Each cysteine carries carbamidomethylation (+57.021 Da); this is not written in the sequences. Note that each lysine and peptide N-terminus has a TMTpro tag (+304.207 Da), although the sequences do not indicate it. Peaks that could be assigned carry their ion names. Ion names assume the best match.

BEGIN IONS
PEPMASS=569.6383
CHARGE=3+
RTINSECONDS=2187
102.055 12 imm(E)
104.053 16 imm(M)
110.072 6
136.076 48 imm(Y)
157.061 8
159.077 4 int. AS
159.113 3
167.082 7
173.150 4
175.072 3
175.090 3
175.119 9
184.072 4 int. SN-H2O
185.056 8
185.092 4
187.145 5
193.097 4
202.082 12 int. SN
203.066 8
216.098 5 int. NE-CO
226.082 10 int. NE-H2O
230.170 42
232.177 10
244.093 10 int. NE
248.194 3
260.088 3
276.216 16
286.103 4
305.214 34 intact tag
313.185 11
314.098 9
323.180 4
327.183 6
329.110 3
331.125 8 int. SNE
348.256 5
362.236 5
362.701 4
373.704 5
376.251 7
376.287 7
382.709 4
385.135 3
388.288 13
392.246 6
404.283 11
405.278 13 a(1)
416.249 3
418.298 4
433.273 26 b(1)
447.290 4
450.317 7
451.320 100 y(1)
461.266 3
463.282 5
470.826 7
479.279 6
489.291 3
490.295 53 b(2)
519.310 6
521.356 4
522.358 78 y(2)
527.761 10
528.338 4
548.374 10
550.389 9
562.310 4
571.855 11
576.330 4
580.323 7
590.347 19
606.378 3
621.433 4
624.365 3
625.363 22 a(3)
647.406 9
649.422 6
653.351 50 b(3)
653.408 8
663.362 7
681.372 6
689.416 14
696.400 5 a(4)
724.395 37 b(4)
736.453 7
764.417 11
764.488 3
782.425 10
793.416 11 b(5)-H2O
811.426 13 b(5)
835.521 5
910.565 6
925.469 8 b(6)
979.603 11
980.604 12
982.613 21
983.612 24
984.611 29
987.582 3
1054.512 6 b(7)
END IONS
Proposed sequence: QGYASNEMAK
How sure: 99%
Theoretical neutral mass: 1705.8955 Da
Matched intensity: 50%
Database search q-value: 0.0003
Neutral mass: 1705.893 Da
Residues the ladder does not order: none

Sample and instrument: Taxonomy: Arabidopsis thaliana. The study asks how autophagy contributes to acquired thermotolerance in Arabidopsis lacking the HSP70 co-chaperone FES1a. atg7 and atg7 fes1a seedlings were heat-acclimated, exposed to lethal heat stress and allowed to recover for 24 h, with unstressed seedlings as controls, in three biological replicates. Proteomes were compared by TMT quantitative proteomics. Nine-day-old seedlings were lysed in SDT buffer, digested with trypsin by FASP, and 100 µg peptides per sample were TMT-labelled. The pooled peptides were fractionated and analysed by LC-MS/MS on a Q Exactive HF. Recorded for this sample: material: seedlings; medium: MS solid medium. The enzyme used for digestion was trypsin. Measured on Q Exactive HF (HCD).